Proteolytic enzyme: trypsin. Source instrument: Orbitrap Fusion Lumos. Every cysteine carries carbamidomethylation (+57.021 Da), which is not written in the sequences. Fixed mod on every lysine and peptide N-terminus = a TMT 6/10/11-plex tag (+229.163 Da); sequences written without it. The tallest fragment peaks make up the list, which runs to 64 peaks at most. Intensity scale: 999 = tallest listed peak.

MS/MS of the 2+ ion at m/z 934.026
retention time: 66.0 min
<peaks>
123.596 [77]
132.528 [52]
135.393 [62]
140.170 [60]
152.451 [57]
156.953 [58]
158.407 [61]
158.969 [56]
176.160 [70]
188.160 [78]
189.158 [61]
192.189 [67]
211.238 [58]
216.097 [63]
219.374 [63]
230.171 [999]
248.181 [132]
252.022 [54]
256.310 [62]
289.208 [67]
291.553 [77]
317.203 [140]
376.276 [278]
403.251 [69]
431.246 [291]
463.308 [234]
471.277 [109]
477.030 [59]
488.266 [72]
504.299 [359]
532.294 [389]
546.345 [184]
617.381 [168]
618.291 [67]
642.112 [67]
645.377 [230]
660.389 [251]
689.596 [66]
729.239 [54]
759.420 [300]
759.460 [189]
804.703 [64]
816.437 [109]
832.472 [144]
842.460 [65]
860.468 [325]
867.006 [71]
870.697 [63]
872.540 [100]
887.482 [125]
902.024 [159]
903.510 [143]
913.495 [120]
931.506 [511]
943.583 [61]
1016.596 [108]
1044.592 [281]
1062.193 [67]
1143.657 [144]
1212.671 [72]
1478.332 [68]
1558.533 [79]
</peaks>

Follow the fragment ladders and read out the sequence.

The precursor at m/z 934.026, charge 2+, has a neutral mass of 1866.037 Da.

b ladder, read from the N-terminal end, beginning with a proton (1.007):
b1 317.203: +316.196 = S with the terminal +229.16
b2 431.246: +114.043 = N
b3 532.294: +101.048 = T
b4 645.377: +113.083 = L/I
b5 759.420: +114.043 = N
b6 860.468: +101.048 = T
b7 931.506: +71.038 = A
b8 1044.592: +113.086 = L/I
b9 1143.657: +99.065 = V
Delta (MH+ - H2O - last b): 705.38 = an open gap

What the steps support is SNTLNTALV[705.38 Da]; they leave the rest open. Read L as L or I.

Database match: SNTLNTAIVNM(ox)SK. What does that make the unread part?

705.38: NM(ox)SK(tmt), 705.368 by calculation
Peptide mass: 1866.029 Da (calculated).

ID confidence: 0.99
Peak annotations:
376.276,y(1)
463.308,y(2)
317.203,b(1)
431.246,b(2)
532.294,b(3)
645.377,b(4)
759.420,b(5)
860.468,b(6)
931.506,b(7)
1044.592,b(8)
1143.657,b(9)
546.345,y(3)-64
660.389,y(4)-64
759.460,y(5)-64
872.540,y(6)-64
943.583,y(7)-64
842.460,b(6)-18
913.495,b(7)-18
289.208,a(1)
403.251,a(2)
617.381,a(4)
832.472,a(6)
903.510,a(7)
1016.596,a(8)
902.024,prec-64^2
216.097,NT internal
230.171,intact tag